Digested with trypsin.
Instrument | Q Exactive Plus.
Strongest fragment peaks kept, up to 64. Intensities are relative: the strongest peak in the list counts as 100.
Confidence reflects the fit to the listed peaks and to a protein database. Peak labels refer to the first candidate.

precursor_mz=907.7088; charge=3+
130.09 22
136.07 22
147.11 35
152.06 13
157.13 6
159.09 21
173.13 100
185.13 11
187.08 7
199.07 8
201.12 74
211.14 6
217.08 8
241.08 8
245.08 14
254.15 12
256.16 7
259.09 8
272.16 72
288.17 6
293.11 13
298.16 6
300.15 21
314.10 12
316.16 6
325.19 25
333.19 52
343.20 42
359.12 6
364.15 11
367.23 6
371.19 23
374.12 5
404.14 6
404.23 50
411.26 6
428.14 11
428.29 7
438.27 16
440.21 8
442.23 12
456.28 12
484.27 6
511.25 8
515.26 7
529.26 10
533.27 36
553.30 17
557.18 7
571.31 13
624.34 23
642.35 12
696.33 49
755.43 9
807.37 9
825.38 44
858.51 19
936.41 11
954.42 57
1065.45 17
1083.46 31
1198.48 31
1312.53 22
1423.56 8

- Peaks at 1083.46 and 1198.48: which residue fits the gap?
  The gap comes to 115.02. The residue that fits is aspartate (D), residue mass 115.03.

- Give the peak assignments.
  147.11: y1
333.19: y2
404.23: y3
533.27: y4
696.33: y5
825.38: y6
954.42: y7
1083.46: y8
1198.48: y9
1312.53: y10
201.12: b2
272.16: b3
343.20: b4
456.28: b5
571.31: b6
642.35: b7
755.43: b8
130.09: y1-NH3
316.16: y2-NH3
515.26: y4-H2O
807.37: y6-H2O
936.41: y7-H2O
1065.45: y8-H2O
1423.56: y11-H2O
254.15: b3-H2O
325.19: b4-H2O
438.27: b5-H2O
553.30: b6-H2O
624.34: b7-H2O
173.13: a2
157.13: int(LA-CO)
185.13: int(LA)
217.08: int(DE-CO)
241.08: int(EE-H2O)
245.08: int(DE)
256.16: int(LAA)
259.09: int(EE)
293.11: int(EY)
300.15: int(ALD)
359.12: int(DEN)
364.15: int(YEA)
371.19: int(AALD)
374.12: int(DEE)
159.09: imm. W

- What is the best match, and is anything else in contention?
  {"SLAALDALNT[+79.9663]DDENDEEEYEAWK": 0.99}